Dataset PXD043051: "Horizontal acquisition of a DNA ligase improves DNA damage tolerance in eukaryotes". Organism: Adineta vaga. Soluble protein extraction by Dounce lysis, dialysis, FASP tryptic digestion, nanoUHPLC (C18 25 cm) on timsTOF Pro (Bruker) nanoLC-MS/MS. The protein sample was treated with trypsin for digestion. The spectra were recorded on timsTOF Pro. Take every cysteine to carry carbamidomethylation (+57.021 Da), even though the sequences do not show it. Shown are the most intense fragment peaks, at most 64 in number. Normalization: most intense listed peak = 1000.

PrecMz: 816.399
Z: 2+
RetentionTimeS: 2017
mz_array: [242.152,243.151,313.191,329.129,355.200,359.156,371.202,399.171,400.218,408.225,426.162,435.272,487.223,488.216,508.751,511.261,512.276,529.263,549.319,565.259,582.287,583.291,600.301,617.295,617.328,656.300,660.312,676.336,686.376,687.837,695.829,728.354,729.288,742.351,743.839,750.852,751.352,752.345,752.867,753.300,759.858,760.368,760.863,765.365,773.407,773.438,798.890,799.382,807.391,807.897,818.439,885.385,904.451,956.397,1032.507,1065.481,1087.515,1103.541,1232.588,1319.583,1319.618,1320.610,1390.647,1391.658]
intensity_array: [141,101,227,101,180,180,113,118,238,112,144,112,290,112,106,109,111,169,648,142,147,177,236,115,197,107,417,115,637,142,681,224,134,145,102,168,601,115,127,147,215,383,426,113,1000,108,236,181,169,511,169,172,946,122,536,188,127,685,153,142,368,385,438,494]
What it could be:
1. IQASEAQMSHNFIR, almost certain
Molecular formula: C69H110N22O22S
Calculated mass: 1630.7886 Da
Explained intensity: 65%
Cleavages seen: 11 of 13
Matched peaks: 242.152 (b2), 313.191 (b3), 359.156 (int(ASEA)), 400.218 (b4), 435.272 (y3), 511.261 (b5-H2O), 529.263 (b5), 549.319 (y4), 582.287 (b6-H2O), 600.301 (b6), 660.312 (y11++), 686.376 (y5), 695.829 (y12++), 728.354 (b7), 750.852 (y13-H2O++), 751.352 (y13-NH3++), 759.858 (y13++), 773.407 (y6), 807.391 (p-H2O++), 807.897 (p-NH3++), 904.451 (y7), 1032.507 (y8), 1065.481 (b10-H2O), 1103.541 (y9), 1232.588 (y10), 1319.618 (y11), 1390.647 (y12), 1391.658 (y12 13C)